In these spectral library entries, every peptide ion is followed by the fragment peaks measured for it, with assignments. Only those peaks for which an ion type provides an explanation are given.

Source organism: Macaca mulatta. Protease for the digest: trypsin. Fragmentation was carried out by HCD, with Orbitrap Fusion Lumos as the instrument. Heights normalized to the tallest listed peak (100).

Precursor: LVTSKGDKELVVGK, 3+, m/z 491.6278
129.102; 18 "y1-H2O+"
130.086; 3 "y1-NH3+"
147.113; 5 "y1+"
161.092; 2 "int(TS-CO)"
185.165; 75 "a2+"
186.124; 5 "y2-H2O+"
189.087; 2 "int(TS)"
204.134; 26 "y2+"
213.160; 19 "b2+"
216.135; 5 "int(SK)"
299.173; 2 "int(TSK-H2O)"
303.203; 19 "y3+"
317.182; 2 "int(TSK)"
386.751; 2 "y7++"
402.273; 7 "y4+"
420.913; 2 "y12+++"
453.934; 3 "y13+++"
470.760; 2 "b9-H2O++"
472.771; 2 "y9++"
479.765; 3 "b9++"
485.626; 3 "prec-H2O+++"
515.357; 6 "y5+"
536.823; 12 "y10++"
580.339; 13 "y11++"
621.858; 8 "y12-H2O++"
630.863; 100 "y12++"
644.399; 4 "y6+"
671.390; 6 "y13-H2O++"
680.397; 28 "y13++"
772.493; 4 "y7+"
869.503; 2 "y8-H2O+"
887.518; 2 "y8+"
940.508; 2 "b9-H2O+"
944.541; 18 "y9+"
958.520; 13 "b9+"
1072.633; 4 "y10+"
Confidence in the match: almost certain